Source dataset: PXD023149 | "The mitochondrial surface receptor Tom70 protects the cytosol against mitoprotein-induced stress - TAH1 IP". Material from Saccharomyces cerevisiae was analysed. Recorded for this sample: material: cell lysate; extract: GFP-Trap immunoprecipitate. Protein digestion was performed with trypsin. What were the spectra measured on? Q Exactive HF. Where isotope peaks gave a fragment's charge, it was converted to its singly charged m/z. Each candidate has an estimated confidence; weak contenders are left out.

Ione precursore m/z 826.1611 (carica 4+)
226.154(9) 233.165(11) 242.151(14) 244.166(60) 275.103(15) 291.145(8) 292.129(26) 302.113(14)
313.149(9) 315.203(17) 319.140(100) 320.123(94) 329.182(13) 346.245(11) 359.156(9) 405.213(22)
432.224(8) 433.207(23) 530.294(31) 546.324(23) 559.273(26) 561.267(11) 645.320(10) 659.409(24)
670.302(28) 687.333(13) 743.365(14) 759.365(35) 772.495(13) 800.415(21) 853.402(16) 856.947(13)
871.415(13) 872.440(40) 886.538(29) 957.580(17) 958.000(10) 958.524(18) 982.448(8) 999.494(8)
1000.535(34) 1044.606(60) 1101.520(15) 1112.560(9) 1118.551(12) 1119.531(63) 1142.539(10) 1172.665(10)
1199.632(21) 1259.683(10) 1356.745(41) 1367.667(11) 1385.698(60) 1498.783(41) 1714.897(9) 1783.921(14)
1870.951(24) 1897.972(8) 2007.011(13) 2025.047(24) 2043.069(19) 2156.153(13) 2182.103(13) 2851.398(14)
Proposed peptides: {"N(deam)GFIQSLKDDPSQSAN(deam)VLGEAQKLNDSQAPK": "80%", "NGFIQ(deam)SLKDDPSQSAN(deam)VLGEAQKLNDSQAPK": "5%"}
The site of the modification is ambiguous.
Peak assignments for the first candidate: 244.17 is y2 | 315.20 is y3 | 530.29 is y5 | 645.32 is y6 | 759.37 is y7 | 872.44 is y8 | 1000.54 is y9 | 1199.63 is y11 | 1385.70 is y13 | 1498.78 is y14 | 856.95 is y16(2+) | 1783.92 is y17 | 1870.95 is y18 | 320.12 is b3 | 433.21 is b4 | 561.27 is b5 | 1119.53 is b10 | 226.15 is y2-18 | 2851.40 is y27-18 | 302.11 is b3-18 | 743.37 is b7-18 | 1101.52 is b10-18 | 1142.54 is b22-18(2+) | 292.13 is a3 | 405.21 is a4 | 242.15 is internal IQ | 313.15 is internal PSQ | 329.18 is internal IQS | 359.16 is internal KDD